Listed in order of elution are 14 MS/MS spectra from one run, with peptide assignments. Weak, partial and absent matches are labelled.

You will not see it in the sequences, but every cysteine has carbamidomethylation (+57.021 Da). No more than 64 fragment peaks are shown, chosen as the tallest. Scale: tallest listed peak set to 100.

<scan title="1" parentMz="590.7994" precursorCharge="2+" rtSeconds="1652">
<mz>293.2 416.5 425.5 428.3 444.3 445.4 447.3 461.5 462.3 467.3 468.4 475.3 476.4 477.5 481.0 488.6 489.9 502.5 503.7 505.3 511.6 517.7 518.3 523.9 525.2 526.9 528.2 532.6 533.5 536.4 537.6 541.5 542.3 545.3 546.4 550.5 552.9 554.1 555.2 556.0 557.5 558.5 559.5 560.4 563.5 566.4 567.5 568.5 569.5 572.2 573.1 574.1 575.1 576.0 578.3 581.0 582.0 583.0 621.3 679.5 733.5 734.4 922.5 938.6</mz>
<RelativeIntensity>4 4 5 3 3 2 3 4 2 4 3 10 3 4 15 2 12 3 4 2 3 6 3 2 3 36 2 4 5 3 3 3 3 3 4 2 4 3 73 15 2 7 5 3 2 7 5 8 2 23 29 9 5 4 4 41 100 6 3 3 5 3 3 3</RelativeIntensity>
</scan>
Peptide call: unknown
Measured neutral mass: 1179.584 Da

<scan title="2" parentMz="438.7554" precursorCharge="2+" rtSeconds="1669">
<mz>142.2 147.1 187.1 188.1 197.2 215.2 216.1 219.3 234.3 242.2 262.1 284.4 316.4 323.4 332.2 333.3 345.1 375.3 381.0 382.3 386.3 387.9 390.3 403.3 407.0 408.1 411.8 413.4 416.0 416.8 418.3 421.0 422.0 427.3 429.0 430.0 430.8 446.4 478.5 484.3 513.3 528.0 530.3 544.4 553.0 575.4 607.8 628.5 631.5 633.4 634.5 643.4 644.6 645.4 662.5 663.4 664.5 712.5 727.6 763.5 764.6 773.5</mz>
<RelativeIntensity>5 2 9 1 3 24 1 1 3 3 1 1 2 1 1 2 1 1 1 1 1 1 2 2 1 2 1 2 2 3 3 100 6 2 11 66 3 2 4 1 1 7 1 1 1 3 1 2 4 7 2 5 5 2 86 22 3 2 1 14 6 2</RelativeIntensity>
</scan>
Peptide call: ITSELVSK (high, 98%)
Mods: none; Chemical formula: C38H69N9O14; Theoretical neutral mass: 875.4964 Da; Explained intensity: 52%; Bonds covered: 4 of 7; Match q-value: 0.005; Measured neutral mass: 875.496 Da; Order not shown by the fragments: E4-V6, S7-K8
What each peak is: 662.5 is y6, 430.0 is prec-18^2, 215.2 is b2, 663.4 is y6 M+1, 763.5 is y7, 187.1 is a2, 764.6 is y7 M+1, 643.4 is b6, 575.4 is y5, 197.2 is b2-18, 234.3 is y2

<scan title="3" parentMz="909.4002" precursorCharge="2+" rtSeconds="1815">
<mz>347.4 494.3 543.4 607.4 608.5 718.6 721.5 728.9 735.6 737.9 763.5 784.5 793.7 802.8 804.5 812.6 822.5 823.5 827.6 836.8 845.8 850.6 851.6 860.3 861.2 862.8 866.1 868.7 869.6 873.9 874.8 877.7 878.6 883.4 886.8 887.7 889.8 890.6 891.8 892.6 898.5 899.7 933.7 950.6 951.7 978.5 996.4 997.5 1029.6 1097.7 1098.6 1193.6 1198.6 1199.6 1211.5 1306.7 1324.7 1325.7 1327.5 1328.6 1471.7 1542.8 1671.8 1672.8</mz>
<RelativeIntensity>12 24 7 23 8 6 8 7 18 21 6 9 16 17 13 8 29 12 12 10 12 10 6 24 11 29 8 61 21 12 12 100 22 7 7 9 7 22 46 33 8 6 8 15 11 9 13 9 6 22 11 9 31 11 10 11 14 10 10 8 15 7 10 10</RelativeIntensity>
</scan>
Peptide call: no reliable match
Measured neutral mass: 1816.786 Da

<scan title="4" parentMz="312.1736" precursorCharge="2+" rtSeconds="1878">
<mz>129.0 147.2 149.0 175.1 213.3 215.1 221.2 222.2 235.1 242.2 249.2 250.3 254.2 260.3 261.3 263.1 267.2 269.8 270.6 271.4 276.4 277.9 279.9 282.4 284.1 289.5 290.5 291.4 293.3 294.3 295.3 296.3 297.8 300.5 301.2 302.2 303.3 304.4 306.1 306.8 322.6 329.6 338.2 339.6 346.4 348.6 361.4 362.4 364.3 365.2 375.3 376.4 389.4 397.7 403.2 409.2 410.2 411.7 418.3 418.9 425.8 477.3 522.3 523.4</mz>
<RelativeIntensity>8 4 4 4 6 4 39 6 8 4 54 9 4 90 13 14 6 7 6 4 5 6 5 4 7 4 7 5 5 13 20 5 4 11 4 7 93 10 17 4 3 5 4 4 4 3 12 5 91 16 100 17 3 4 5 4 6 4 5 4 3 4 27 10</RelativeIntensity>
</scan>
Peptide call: unassigned
Measured neutral mass: 622.333 Da

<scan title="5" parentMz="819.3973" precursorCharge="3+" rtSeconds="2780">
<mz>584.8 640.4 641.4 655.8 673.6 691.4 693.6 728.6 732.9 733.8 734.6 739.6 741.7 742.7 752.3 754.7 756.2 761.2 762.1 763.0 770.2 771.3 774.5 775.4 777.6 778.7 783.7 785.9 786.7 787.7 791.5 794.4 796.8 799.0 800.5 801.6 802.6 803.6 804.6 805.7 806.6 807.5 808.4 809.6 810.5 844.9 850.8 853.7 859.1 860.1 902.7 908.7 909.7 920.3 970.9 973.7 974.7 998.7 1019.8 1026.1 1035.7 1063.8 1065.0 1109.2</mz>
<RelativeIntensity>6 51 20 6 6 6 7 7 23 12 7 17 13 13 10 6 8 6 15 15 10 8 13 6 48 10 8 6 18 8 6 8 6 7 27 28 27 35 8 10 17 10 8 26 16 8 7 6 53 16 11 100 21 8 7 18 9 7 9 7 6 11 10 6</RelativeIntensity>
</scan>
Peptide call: none found
Measured neutral mass: 2455.170 Da

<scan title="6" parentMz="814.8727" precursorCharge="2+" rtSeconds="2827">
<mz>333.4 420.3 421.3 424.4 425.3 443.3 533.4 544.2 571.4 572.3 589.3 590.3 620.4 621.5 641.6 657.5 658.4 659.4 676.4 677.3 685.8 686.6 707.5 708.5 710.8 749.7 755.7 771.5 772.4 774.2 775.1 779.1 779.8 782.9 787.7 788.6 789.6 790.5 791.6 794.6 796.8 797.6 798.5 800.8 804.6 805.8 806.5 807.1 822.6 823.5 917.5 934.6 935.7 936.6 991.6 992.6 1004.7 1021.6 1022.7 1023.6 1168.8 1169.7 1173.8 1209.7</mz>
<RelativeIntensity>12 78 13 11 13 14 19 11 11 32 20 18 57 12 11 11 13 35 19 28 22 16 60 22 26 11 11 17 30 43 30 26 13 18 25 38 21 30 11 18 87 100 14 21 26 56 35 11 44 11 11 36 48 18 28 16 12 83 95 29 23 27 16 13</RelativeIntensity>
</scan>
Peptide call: unidentified
Measured neutral mass: 1627.731 Da

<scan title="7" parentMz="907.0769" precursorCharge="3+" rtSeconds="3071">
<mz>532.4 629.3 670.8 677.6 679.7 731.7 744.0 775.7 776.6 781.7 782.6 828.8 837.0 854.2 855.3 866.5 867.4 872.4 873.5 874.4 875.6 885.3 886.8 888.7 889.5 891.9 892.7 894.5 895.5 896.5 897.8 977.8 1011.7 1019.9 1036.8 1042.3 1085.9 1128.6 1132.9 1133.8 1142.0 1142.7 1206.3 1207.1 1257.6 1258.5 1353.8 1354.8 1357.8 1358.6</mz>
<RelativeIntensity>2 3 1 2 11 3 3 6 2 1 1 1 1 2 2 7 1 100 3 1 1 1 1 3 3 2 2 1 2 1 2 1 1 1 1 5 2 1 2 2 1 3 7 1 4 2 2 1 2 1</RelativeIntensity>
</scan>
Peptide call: no confident match
Measured neutral mass: 2718.209 Da

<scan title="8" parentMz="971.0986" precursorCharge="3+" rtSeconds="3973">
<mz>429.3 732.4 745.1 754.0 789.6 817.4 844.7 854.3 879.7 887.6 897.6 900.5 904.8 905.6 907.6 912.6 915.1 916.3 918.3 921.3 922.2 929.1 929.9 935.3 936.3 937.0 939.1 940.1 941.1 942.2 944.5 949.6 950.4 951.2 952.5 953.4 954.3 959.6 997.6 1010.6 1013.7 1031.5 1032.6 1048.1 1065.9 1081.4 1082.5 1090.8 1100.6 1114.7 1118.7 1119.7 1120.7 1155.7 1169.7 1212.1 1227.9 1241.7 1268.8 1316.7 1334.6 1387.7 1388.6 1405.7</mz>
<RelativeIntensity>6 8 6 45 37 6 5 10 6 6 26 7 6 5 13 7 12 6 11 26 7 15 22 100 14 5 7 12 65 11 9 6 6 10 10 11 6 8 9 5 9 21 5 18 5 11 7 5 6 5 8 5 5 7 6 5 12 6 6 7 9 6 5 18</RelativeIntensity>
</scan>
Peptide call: no confident match
Measured neutral mass: 2910.274 Da

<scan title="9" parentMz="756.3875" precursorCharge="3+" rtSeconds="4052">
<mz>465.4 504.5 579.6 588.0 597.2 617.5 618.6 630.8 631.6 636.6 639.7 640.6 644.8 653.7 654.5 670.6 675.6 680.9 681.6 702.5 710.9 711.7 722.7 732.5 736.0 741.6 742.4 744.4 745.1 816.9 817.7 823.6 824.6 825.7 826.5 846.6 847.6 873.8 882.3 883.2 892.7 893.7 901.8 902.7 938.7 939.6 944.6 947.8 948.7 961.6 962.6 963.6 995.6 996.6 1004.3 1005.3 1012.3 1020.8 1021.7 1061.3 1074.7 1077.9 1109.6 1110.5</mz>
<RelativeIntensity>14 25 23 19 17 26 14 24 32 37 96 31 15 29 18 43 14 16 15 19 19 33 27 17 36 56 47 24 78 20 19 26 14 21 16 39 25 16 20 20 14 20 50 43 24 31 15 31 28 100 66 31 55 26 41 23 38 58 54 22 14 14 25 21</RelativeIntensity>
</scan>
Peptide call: none found
Measured neutral mass: 2266.141 Da

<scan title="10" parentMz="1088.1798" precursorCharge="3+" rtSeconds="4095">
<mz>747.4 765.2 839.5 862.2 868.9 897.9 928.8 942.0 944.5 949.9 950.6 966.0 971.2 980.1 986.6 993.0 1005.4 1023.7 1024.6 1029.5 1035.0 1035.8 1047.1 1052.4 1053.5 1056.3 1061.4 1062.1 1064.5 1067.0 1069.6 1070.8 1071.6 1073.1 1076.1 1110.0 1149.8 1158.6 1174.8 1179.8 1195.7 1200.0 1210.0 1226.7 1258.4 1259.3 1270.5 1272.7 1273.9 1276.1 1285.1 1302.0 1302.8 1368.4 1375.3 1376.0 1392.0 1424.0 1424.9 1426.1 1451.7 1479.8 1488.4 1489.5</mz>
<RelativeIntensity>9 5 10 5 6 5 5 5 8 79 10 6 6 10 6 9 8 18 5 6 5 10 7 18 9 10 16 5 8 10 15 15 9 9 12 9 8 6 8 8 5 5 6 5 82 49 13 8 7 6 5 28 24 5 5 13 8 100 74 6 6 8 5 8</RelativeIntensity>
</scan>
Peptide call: ASQEPFSPAEDVM[+15.9949]ETDLLEGLAANQDRPSK picked at isotope +1 (very low, 35%); or TEGGAPPTATPAGASGDSTSADGLWGLPVEHAER (very low, 25%)
Measured neutral mass: 3261.518 Da (M+1 peak)
What each peak is under the best match: 1424.0 is y26^2, 1258.4 is y23^2 or b12, 949.9 is y26^3, 1302.0 is y24^2, 1052.4 is y19^2, 980.1 is b18-18^2, 1073.1 is b20-18^2, 1110.0 is y20^2, 747.4 is b7, 1375.3 is y25^2, 1488.4 is y27^2

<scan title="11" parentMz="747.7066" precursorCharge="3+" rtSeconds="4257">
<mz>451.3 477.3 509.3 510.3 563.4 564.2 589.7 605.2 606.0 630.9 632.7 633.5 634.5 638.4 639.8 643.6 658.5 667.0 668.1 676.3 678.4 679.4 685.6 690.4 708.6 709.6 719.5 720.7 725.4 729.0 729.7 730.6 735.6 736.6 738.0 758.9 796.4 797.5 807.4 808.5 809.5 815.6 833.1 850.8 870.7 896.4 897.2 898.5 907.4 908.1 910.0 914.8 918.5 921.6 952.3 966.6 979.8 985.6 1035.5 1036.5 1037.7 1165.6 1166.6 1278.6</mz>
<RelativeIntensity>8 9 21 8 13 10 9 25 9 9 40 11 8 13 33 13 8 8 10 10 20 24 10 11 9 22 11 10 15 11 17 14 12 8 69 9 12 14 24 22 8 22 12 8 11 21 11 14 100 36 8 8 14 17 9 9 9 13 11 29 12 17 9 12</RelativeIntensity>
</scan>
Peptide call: unassigned
Measured neutral mass: 2240.098 Da

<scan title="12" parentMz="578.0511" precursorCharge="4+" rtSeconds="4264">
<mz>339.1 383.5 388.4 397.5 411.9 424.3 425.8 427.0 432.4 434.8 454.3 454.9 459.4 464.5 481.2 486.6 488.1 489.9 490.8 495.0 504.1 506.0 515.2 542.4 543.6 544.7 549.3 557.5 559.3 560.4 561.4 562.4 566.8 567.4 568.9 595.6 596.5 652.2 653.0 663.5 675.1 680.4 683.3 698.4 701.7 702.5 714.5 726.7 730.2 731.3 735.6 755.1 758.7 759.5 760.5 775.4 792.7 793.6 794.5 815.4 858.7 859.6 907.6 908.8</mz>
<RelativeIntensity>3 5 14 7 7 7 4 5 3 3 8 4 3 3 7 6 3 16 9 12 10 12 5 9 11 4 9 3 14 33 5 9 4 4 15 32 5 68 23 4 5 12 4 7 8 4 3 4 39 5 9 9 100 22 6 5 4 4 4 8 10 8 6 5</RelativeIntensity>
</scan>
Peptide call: not identified
Measured neutral mass: 2308.175 Da

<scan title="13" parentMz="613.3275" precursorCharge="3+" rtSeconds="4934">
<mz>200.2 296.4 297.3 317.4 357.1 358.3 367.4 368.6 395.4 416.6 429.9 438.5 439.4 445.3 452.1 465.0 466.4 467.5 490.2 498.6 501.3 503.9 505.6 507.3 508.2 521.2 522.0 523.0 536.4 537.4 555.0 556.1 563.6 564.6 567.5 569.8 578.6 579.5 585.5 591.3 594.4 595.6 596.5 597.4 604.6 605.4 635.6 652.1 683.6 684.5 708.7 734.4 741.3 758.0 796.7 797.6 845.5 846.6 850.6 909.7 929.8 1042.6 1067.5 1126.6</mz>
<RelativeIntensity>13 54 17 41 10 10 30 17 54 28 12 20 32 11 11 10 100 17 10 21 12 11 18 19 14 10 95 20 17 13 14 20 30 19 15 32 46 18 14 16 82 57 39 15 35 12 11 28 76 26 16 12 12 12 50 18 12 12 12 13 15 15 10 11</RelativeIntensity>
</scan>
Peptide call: SQREELDAILFIFEK (fairly high, 90%)
Mods: none; Chemical formula: C84H132N20O26; Theoretical neutral mass: 1836.9622 Da; Explained intensity: 30%; Bonds covered: 9 of 14; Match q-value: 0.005; Measured neutral mass: 1836.961 Da; Order not shown by the fragments: S1-E4, L6-D7, F13-E14
What each peak is: 522.0 is b9^2, 683.6 is y5, 796.7 is y6, 578.6 is b10^2, 604.6 is y10^2, 652.1 is b11^2, 684.5 is y5 M+1, 797.6 is y6 M+1, 536.4 is y4, 708.7 is b12^2, 1042.6 is b9, 909.7 is y7, 501.3 is b4, 429.9 is b7^2, 846.6 is b14^2

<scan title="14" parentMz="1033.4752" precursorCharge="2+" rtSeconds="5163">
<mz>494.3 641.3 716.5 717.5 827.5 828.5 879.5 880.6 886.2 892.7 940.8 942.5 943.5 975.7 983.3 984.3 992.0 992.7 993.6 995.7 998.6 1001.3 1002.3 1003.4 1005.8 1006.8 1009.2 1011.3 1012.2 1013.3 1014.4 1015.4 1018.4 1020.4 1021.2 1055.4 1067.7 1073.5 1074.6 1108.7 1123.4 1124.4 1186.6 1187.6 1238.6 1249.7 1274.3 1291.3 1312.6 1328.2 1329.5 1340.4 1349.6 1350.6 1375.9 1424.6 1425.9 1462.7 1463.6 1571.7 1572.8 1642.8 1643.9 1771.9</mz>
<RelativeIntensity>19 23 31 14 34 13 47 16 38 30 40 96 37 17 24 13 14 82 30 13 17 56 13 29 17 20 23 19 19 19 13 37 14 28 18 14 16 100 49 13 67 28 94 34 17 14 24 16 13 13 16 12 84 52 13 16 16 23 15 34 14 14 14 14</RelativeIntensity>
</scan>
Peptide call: unidentified
Measured neutral mass: 2064.936 Da

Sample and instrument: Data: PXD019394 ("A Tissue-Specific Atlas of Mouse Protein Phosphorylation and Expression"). The biological source of the sample is Mus musculus. The sample: run type: fraction series; material: brain; extract: whole proteome, in-gel tryptic digest; fraction: 2. Proteins were subjected to digestion with trypsin. Instrument: LTQ Orbitrap; fragmentation: CID. Fragment m/z values are accurate only to about 0.5.